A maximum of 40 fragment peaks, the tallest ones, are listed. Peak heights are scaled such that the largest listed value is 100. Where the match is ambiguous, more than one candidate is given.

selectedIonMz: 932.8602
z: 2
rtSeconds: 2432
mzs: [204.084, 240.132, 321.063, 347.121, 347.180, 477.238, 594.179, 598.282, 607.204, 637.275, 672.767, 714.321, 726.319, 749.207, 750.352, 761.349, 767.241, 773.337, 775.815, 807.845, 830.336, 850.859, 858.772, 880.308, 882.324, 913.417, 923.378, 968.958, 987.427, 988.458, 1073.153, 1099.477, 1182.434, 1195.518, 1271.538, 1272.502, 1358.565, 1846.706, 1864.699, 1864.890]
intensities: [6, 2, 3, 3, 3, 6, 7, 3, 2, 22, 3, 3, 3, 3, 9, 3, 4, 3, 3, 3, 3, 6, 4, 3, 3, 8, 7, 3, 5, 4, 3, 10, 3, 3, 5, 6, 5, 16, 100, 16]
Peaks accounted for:
ion	m/z
y5	477.238
y6	637.275
y7	750.352
y8	913.417
y10	1099.477
y12	1271.538
y13	1358.565
b2	321.063
b4	594.179
p	1864.699
Potential peptides:
#1 C[+57.0215]C[+57.0215]WSGDGEYIC[+57.0215]GASSR	99%
Modified residues: carbamidomethylation on C1, carbamidomethylation on C2 and carbamidomethylation on C11
Elemental formula: C74H109N23O28S3
Intensity explained: 58%
Bond coverage: 8 of 15
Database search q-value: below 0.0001
Precursor neutral mass: 1863.706 Da

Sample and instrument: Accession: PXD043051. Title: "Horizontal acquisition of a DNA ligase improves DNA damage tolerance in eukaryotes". Source organism: Adineta vaga. Sample conditions: material: whole animal soluble protein extract. Proteins were proteolysed with trypsin. Which instrument? timsTOF Pro.